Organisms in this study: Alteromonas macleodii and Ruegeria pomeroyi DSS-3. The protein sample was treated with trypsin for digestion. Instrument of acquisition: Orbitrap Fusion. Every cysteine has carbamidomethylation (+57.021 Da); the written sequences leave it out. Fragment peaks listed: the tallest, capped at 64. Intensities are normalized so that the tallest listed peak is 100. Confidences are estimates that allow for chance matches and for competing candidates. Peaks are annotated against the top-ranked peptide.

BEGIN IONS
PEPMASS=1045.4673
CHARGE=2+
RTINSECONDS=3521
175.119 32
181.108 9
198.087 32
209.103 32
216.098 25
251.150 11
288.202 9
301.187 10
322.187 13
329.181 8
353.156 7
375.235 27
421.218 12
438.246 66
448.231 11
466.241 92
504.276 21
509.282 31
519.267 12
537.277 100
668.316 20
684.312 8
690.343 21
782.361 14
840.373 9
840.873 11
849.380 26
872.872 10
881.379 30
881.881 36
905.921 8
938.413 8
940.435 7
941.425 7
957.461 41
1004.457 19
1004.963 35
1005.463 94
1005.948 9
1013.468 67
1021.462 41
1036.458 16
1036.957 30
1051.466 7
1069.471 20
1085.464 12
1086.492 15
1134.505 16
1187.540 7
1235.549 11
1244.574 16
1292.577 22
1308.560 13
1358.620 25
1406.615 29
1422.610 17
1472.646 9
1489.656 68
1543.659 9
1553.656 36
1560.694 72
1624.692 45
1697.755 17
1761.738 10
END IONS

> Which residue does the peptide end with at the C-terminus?
R = arginine.

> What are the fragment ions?
175.12 is y1, 288.20 is y2, 375.24 is y3, 504.28 is y4, 690.34 is y6, 1021.46 is y9, 1422.61 is y13, 1553.66 is y14, 1624.69 is y15, 1761.74 is y16, 881.38 is y16(2+), 216.10 is b3, 329.18 is b4, 466.24 is b5, 537.28 is b6, 668.32 is b7, 782.36 is b8, 940.44 is b10, 1069.47 is b11, 957.46 is y9-CH4SO, 1244.57 is y12-CH4SO, 1358.62 is y13-CH4SO, 1489.66 is y14-CH4SO, 1560.69 is y15-CH4SO, 1697.76 is y16-CH4SO, 849.38 is y16-CH4SO(2+), 872.87 is y16-NH3(2+), 198.09 is b3-H2O, 448.23 is b5-H2O, 519.27 is b6-H2O, 1051.47 is b11-H2O, 1235.55 is b13-H2O, 301.19 is a4, 438.25 is a5, 509.28 is a6, 1013.47 is precursor-CH4SO(2+), 1036.46 is precursor-H2O(2+), 1036.96 is precursor-NH3(2+), 181.11 is int(HA-CO), 209.10 is int(HA), 251.15 is int(LH), 322.19 is int(ALH), 881.88 is y16(2+) 13C

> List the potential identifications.
GSALHAMNGTEPSM[+15.9949]GEESIR, probability 0.85; alternatively GSALHAM[+15.9949]NGTEPSMGEESIR, probability 0.15
The site of the modification is ambiguous.

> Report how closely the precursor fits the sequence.
Compared with the calculated m/z (1045.4675), the error amounts to -0.2 ppm.

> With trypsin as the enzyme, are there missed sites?
It has none.